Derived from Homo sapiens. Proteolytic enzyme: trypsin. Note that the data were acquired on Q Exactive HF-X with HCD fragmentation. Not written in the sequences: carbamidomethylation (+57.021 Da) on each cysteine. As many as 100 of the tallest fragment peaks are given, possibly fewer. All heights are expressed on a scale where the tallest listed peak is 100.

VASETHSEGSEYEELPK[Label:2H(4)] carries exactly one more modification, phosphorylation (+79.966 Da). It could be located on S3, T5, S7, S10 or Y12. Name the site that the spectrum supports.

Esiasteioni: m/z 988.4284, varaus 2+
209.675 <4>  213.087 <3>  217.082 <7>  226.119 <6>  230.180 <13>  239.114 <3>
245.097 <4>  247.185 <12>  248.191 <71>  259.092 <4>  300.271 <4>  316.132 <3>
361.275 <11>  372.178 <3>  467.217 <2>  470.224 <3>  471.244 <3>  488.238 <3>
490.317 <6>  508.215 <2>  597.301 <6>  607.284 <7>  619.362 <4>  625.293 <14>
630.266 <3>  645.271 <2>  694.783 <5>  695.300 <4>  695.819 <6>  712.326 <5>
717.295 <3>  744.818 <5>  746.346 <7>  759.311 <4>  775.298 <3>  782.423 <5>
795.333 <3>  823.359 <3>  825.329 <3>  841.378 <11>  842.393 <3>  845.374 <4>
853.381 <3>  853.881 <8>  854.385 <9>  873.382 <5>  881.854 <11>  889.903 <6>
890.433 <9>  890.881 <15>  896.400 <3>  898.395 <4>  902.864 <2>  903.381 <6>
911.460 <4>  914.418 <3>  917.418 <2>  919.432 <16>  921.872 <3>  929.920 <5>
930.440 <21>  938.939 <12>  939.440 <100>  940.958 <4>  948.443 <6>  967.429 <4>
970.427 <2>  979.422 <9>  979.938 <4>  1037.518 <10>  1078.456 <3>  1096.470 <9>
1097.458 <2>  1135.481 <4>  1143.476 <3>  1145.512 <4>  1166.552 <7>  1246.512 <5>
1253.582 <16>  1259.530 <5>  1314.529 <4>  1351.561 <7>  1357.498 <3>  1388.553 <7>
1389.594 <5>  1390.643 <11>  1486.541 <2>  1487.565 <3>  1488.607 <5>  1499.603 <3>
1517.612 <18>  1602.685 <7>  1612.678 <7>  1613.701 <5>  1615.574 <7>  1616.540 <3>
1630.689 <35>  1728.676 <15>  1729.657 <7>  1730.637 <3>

The assignment to S10 agrees with y6+ at 782.423 and y7+ at 911.460, while the assignment to Y12 does not. Judged by b7+ at 712.326, b8+ at 841.378 and y9+ at 1135.481, the fit is to S10 and not to S7. S10 fits b6+ at 625.293, b8+ at 841.378 and y11+ at 1351.561; the alternative, T5, fails to. Modified at S10: VASETHSEGS[Phospho]EYEELPK[Label:2H(4)].

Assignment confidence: 99%
Assigned peaks: internal SE (217.082), y2-H2O+ (230.180), internal TH (239.114), y2+ (248.191), internal EE (259.092), y3+ (361.275), internal EEL (372.178), b5-H2O+ (470.224), b5+ (488.238), y4+ (490.317), a6+ (597.301), b6-H2O+ (607.284), y5+ (619.362), b6+ (625.293), b12-H3PO4++ (630.266), b13-H3PO4++ (694.783), y12-H3PO4++ (695.819), b7+ (712.326), y12++ (744.818), y13-H3PO4++ (746.346), b14-H3PO4++ (759.311), y6+ (782.423), y13++ (795.333), b8-H2O+ (823.359), b8+ (841.378), y15-H3PO4++ (854.385), y16-H3PO4++ (889.903), b9+ (898.395), y15++ (903.381), y7+ (911.460), precursor-H3PO4++ (939.440), b10-H3PO4+ (967.429), precursor-H2O++ (979.422), y9-H3PO4+ (1037.518), y8+ (1078.456), b11-H3PO4+ (1096.470), y9+ (1135.481), y10-H3PO4+ (1166.552), y10-H2O+ (1246.512), y11-H3PO4+ (1253.582), b12-H3PO4+ (1259.530), y11+ (1351.561), b12+ (1357.498), b13-H3PO4+ (1388.553), y12-H3PO4+ (1390.643), b13+ (1486.541), y12+ (1488.607), b14-H3PO4+ (1517.612), b14+ (1615.574), b15-H3PO4+ (1630.689), b15+ (1728.676)